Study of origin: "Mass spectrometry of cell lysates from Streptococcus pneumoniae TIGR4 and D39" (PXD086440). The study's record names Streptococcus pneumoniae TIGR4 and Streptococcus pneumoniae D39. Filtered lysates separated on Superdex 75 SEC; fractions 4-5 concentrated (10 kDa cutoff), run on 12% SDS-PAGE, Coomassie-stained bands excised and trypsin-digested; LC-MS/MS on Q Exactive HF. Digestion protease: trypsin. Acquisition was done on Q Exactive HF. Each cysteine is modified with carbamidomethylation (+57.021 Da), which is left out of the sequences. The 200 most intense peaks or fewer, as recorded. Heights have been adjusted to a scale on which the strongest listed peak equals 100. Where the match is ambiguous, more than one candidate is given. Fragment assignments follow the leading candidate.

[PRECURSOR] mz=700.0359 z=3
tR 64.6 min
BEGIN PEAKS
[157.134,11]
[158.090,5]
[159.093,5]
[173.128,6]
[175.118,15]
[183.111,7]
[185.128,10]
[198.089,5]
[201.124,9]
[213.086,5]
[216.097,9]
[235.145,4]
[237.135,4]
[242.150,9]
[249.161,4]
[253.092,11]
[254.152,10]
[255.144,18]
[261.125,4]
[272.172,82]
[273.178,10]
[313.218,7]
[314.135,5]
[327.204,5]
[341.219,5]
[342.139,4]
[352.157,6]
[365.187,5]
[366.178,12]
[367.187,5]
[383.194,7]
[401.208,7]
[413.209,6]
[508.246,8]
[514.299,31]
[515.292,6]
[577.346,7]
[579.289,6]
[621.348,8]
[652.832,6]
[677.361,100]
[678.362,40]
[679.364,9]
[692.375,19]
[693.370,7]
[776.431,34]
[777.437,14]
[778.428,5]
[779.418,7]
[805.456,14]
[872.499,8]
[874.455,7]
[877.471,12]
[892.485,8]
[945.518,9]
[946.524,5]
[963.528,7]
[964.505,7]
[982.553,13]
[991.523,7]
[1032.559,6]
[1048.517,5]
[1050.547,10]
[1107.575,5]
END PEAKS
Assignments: 175.118: y1; 272.172: y2; 401.208: y3; 514.299: y4; 677.361: y5; 776.431: y6; 877.471: y7; 991.523: y8; 185.128: b2; 242.150: b3; 341.219: b4; 577.346: b6; 692.375: b7; 805.456: b8; 892.485: b9; 963.528: b10; 1050.547: b11; 1107.575: b12; 158.090: y1-17; 255.144: y2-17; 945.518: b10-18; 1032.559: b11-18; 652.832: b14-18^2+; 157.134: a2; 173.128: int. IS-28; 183.111: int. IS-18; 198.089: int. NT-18; 201.124: int. IS; 216.097: int. NT; 237.135: int. VH; 253.092: int. HD; 327.204: int. AGVV; 366.178: int. HDI; 273.178: y2 isotope; 678.362: y5 isotope; 679.364: y5 2nd isotope; 777.437: y6 isotope; 946.524: b10-18 isotope
Putative peptide: IAGVVHDISASGNTVYIEPR (high)
PTMs: none
Elemental formula: C92H148N26O30
Calculated mass: 2097.0855 Da
Precursor mass error: +0.2 ppm
Backbone bonds with an ion: 17 of 19
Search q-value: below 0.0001
Source protein: Endonuclease MutS2 (mutS2, Q04M67)
Location: 204-223
Protein's organism: Streptococcus pneumoniae
Order taken from the database: I1-A2, V5-H6